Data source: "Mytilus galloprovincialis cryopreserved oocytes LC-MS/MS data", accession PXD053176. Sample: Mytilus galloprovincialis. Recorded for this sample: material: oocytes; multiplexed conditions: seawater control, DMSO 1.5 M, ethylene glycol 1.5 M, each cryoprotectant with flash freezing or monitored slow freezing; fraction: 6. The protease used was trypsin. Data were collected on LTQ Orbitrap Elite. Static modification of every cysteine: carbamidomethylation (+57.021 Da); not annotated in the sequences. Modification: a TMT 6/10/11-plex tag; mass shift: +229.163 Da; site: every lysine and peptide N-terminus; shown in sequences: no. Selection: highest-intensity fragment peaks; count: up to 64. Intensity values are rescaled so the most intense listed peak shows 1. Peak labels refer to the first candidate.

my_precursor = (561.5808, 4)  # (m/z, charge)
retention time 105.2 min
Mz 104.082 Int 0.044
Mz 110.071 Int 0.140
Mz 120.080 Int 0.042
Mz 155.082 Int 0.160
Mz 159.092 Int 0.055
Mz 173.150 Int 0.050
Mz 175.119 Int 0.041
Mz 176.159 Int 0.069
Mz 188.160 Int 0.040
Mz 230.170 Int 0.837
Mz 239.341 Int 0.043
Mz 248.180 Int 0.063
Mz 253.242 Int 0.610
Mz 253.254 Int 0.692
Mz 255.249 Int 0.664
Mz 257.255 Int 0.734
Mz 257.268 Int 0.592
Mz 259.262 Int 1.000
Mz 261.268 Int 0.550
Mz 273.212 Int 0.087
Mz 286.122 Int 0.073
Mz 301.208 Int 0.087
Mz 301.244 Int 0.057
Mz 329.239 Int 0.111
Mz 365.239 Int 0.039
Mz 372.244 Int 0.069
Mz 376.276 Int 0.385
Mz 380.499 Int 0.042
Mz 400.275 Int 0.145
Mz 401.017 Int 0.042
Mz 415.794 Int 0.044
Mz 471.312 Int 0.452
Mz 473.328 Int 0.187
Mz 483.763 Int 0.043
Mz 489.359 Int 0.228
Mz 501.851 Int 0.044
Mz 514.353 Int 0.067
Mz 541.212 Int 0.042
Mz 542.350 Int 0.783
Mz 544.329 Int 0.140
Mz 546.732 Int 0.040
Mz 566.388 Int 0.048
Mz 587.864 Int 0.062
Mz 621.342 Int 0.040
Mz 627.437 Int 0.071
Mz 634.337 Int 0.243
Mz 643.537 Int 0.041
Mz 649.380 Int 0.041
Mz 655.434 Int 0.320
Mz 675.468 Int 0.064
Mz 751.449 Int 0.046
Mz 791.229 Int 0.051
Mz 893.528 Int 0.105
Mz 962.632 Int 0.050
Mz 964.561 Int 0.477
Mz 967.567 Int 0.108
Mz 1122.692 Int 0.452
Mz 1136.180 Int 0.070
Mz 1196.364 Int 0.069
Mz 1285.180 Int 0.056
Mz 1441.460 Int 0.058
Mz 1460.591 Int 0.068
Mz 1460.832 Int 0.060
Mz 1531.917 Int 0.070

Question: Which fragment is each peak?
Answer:
376.28: y1 +K
473.33: y2 +P
415.79: y3++ +K
587.86: y6++ +QTD
329.24: b1 +V
400.28: b2 +A
471.31: b3 +A
542.35: b4 +A
655.43: b5 +L
301.24: a1
514.35: a4
627.44: a5
286.12: internal PGM
230.17: intact tag

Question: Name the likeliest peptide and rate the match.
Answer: VAAALPGMEQTDKPK, probability 0.99

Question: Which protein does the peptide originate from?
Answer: Ras-related protein Rab-6A (MGAL_10B019254, A0A8B6CTB8), residues 687 to 701.

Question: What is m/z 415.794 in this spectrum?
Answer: What appears at m/z 415.794 is y3++, namely the last 3 residues (KPK), charge 2+.